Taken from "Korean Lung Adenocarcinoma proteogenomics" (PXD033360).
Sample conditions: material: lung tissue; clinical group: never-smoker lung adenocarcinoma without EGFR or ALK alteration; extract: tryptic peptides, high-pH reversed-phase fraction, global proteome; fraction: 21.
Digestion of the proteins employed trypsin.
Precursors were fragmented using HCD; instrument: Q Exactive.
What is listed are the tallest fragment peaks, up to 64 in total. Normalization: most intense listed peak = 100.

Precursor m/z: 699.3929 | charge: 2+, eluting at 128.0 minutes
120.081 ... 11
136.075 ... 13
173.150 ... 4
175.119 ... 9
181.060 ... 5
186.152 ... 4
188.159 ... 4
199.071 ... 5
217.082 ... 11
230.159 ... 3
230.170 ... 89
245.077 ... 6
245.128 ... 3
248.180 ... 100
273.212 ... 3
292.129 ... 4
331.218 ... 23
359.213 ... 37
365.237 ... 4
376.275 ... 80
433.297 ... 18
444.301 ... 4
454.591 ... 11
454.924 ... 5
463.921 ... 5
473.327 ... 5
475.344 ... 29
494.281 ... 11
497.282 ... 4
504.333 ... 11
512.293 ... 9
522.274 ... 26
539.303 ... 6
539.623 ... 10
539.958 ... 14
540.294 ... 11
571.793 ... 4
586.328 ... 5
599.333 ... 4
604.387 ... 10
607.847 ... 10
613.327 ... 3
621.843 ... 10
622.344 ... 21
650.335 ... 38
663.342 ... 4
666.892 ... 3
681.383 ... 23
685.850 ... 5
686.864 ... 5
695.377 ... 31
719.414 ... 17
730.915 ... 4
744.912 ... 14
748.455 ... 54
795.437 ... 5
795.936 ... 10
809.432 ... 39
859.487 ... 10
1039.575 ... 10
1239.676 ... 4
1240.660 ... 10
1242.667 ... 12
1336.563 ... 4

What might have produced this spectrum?
1. [+229.1629]-EYQPFAGK[+229.1629]	99%

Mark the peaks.
imm F (120.08) | imm Y (136.08) | tag ion (230.17) | a1 (331.22) | b1 (359.21) | y1 (376.28) | y2 (433.30) | a2 (494.28) | y3 (504.33) | b2 (522.27) | a3 (622.34) | b3 (650.34) | y5 (748.46) | y6-NH3 (859.49) | y7 (1039.58)

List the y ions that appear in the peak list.
y1, y2, y3, y5 and y7.